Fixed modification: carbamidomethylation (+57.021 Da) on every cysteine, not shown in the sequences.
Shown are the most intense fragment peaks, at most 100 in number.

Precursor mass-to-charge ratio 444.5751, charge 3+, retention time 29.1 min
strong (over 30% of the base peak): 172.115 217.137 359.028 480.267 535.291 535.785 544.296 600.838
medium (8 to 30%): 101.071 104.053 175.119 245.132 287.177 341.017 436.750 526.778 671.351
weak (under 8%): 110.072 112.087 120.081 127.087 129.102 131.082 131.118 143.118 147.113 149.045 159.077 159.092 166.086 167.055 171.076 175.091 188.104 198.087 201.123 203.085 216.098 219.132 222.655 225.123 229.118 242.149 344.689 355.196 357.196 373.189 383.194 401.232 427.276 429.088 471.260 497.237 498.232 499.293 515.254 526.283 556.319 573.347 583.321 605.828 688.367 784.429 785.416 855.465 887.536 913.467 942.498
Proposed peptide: MIQSALDELRR
ID confidence: 99%
Chemical formula: C55H98N18O18S
Calculated mass: 1330.7027 Da
Mass error: +0.6 ppm
Explained intensity: 73%
Bonds covered: 9 of 10
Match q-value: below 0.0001
Protein's organism: Nezara viridula
Precursor neutral mass: 1330.703 Da
Assignments:
175.119: y1
222.655: y3 2+
573.347: y4
287.177: y4 2+
688.367: y5
344.689: y5 2+
401.232: y6 2+
436.750: y7 2+
480.267: y8 2+
544.296: y9 2+
600.838: y10 2+
245.132: b2
373.189: b3
427.276: y3-NH3
556.319: y4-NH3
671.351: y5-NH3
784.429: y6-NH3
855.465: y7-NH3
942.498: y8-NH3
471.260: y8-H2O 2+
535.291: y9-H2O 2+
535.785: y9-NH3 2+
217.137: a2
131.082: internal SA-CO
159.077: internal SA
188.104: internal QS-CO
198.087: internal QS-H2O
201.123: internal LD-CO
216.098: internal QS
229.118: internal LD
242.149: internal IQ
101.071: imm(Q)
104.053: imm(M)
112.087: imm(R-NH3)

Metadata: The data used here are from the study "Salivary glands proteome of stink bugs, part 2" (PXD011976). The biological source of the sample is Nezara viridula. Conditions of this sample: material: salivary glands; sex and stage: mature female; extract: soluble protein extract, trypsin digest. Proteins were proteolysed with trypsin. The mass spectrometer used for acquisition was Q Exactive Plus.